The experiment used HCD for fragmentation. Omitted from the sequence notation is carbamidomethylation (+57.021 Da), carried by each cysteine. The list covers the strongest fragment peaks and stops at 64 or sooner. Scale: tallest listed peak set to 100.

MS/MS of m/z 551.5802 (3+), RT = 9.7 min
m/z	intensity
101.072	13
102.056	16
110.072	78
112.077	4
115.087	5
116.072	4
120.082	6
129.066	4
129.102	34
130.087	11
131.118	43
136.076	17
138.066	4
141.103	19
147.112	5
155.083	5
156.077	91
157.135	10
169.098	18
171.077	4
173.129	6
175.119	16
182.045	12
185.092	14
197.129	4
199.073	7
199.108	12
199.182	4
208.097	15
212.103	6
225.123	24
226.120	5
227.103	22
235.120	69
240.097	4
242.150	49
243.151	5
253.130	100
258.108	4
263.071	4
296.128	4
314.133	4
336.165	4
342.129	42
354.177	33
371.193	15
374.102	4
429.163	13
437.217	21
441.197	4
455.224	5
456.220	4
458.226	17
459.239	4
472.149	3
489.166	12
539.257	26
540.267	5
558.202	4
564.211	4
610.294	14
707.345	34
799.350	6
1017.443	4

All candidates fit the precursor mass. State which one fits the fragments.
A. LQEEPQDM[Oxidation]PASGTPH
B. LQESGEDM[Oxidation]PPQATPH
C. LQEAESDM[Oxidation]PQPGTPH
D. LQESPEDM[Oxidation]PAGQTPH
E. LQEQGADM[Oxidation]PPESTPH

Answer: D

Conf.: 0.99
Peak annotations: 101.072 = Imm-Q | 102.056 = Imm-E | 110.072 = Imm-H | 129.066 = int AG | 138.066 = y1-H2O | 141.103 = int PA-CO | 156.077 = y1 | 169.098 = int PA | 185.092 = int SP | 199.108 = int TP | 225.123 = b2-NH3 | 226.120 = int PAG | 227.103 = int PE | 235.120 = y2-H2O | 240.097 = int QE-H2O | 242.150 = b2 | 253.130 = y2 | 258.108 = int QE | 263.071 = int DM[Oxidation] | 314.133 = int ESP | 336.165 = y3-H2O | 342.129 = int PED | 354.177 = y3 | 371.193 = b3 | 429.163 = int SPED | 441.197 = b4-NH3 | 455.224 = int PAGQT | 458.226 = b4 | 489.166 = int PEDM[Oxidation] | 539.257 = y5 | 610.294 = y6 | 707.345 = y7 | 799.350 = b7